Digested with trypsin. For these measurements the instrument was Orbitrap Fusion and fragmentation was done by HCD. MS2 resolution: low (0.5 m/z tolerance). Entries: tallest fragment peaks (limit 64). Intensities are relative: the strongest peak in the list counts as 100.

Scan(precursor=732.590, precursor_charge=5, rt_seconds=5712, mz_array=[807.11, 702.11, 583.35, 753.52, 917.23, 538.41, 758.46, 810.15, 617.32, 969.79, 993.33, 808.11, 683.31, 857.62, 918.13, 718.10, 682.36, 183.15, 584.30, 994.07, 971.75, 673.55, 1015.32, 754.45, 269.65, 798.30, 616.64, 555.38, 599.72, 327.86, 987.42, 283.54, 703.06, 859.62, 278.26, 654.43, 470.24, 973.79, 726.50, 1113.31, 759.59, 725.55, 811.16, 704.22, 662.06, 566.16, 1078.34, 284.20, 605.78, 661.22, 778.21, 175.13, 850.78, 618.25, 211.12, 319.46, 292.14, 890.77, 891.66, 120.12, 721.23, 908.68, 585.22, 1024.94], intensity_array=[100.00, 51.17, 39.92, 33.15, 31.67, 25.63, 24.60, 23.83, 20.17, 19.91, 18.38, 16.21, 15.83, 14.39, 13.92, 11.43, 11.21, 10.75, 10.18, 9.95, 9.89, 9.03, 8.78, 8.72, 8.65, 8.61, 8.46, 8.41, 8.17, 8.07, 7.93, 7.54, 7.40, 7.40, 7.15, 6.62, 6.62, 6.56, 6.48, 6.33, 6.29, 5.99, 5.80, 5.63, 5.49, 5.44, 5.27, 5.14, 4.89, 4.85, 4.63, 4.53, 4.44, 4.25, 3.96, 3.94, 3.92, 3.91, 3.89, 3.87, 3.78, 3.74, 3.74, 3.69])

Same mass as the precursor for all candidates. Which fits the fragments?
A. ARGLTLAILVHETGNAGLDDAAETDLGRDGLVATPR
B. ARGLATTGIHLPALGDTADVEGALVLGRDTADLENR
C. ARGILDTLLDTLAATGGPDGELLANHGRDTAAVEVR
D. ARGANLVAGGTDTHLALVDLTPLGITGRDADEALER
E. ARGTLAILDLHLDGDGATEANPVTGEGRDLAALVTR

D
Count the b and y ions that match: 6 for A, 3 for B, 8 for C, 28 for D and 8 for E.

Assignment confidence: confident, 99%
Peak identities: 175.13 [y1]; 617.32 [y5]; 673.55 [y12++]; 702.11 [y13++]; 758.46 [y14++]; 807.11 [y15++]; 857.62 [y16++]; 971.75 [y18++]; 969.79 [y28+++]; 993.33 [y29+++]; 583.35 [b6]; 292.14 [b6++]; 682.36 [b7]; 718.10 [b15++]; 917.23 [b19++]; 973.79 [b20++]; 683.31 [b21+++]; 211.12 [b2-NH3]; 555.38 [a6]; 654.43 [a7]; 753.52 [b8 or b16++]; 810.15 [b17++ or b25+++]; 584.30 [b6 13C]; 618.25 [y5 13C]